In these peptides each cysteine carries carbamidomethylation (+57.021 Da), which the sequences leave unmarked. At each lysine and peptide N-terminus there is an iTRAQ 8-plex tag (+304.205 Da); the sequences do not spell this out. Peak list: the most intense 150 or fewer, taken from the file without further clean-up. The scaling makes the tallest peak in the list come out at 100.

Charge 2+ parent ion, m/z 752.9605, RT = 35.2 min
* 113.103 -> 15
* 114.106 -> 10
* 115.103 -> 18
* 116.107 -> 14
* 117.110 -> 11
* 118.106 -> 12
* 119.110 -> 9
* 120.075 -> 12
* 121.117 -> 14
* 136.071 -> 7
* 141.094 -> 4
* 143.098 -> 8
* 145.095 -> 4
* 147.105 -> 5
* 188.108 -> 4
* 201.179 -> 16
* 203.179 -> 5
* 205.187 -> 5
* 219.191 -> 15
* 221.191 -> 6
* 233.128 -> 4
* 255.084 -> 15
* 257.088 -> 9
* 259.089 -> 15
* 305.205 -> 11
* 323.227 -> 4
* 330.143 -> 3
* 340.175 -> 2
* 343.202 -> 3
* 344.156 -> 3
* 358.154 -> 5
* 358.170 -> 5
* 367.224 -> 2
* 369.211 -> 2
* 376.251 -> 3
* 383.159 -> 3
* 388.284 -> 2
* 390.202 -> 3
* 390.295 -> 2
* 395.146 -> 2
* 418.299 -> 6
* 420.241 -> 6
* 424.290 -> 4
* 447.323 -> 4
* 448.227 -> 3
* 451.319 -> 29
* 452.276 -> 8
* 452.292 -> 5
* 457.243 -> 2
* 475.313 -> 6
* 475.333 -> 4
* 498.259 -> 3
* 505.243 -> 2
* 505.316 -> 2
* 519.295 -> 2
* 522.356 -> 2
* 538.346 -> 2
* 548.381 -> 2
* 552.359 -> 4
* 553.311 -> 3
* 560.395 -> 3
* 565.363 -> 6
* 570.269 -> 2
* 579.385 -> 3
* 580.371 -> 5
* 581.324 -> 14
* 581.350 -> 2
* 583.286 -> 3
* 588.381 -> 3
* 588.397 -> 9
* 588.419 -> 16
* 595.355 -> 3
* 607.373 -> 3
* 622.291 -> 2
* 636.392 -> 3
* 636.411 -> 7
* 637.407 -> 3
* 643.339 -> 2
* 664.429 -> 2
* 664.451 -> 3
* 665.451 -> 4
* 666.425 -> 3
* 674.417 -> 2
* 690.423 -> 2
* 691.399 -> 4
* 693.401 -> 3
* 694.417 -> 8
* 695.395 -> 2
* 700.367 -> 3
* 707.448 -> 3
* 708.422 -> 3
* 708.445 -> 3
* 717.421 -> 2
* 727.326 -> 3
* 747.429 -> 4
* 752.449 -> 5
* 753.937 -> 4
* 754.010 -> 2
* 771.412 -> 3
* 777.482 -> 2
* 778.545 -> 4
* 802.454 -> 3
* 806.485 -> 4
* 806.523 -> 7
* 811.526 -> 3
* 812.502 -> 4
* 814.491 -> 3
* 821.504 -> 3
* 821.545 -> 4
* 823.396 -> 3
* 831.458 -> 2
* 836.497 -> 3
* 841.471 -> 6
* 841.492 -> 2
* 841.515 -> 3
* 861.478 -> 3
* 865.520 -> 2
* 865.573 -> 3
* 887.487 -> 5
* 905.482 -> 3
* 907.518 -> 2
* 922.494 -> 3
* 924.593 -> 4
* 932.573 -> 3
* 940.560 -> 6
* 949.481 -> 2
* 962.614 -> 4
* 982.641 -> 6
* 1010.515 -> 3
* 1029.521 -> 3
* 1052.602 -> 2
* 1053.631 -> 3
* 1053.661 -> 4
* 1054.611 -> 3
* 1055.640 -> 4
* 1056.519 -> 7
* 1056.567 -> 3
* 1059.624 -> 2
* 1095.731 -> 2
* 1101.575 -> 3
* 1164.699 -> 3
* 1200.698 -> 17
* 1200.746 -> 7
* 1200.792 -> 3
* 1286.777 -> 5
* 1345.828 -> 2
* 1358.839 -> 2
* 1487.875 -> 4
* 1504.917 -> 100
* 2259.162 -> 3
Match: FELFVNK
Reliability: 0.90
Other contenders: none
Chemical formula: C58[13C]14H113N15[15N]2O17
Matched intensity: 24%
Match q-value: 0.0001
Observed mass: 1503.906 Da
Order taken from the database: none
Fragment assignments: 451.319 y1; 565.363 y2; 664.429 y3; 924.593 y5; 1053.631 y6; 452.276 b1; 581.324 b2; 694.417 b3; 841.471 b4; 940.560 b5; 1054.611 b6; 424.290 a1; 666.425 a3; 113.103 reporter; 114.106 reporter; 115.103 reporter; 116.107 reporter; 117.110 reporter; 118.106 reporter; 119.110 reporter; 121.117 reporter

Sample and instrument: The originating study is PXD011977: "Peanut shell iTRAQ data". Taxonomy: Arachis hypogaea. Sample conditions: run type: fraction series; material: shell; extract: high-pH reversed-phase peptide fraction; itraq channels: mixed treatment conditions. The peptides result from digestion with trypsin. Acquisition was done on TripleTOF 5600.